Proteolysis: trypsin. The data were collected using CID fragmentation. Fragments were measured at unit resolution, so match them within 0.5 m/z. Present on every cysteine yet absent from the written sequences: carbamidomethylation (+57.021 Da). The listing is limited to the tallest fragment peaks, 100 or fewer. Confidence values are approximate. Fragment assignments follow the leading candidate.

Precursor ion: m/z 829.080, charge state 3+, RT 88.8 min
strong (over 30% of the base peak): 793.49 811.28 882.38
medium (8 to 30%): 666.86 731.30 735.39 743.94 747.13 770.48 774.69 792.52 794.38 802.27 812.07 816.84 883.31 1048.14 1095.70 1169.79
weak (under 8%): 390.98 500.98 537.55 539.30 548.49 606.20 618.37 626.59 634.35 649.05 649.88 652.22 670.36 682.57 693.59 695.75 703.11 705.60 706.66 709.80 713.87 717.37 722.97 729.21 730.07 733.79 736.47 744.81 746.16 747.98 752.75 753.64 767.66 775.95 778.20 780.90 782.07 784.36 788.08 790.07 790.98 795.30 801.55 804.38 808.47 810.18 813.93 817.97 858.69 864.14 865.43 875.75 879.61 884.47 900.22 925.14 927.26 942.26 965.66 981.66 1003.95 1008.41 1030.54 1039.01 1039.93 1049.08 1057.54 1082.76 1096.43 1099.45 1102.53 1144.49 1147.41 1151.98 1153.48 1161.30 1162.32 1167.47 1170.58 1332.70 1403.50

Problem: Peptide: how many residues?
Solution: A total of 23 residues.

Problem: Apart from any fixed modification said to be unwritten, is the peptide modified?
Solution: No, there is none to report.

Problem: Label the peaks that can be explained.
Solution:
b(16)-H2O(2+)	793.49
y(7)	882.38
b(21)-H2O(2+)	1095.70
b(20)(2+)	1048.14
b(15)-H2O(2+)	743.94
b(16)(2+)	802.27
y(7) isotope	883.31
b(13)(2+)	666.86
y(14)-H2O(2+)	792.52
y(6)	735.39
b(12) or b(22)(2+)	1169.79
b(8)	770.48
y(8)	981.66
b(13)	1332.70

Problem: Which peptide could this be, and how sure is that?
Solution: LGVGDNITNGDLYATVFENTLMK, probability 0.99

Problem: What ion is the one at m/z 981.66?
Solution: For m/z 981.66, the assignment is y(8): the last 8 residues (VFENTLMK), charge 1+.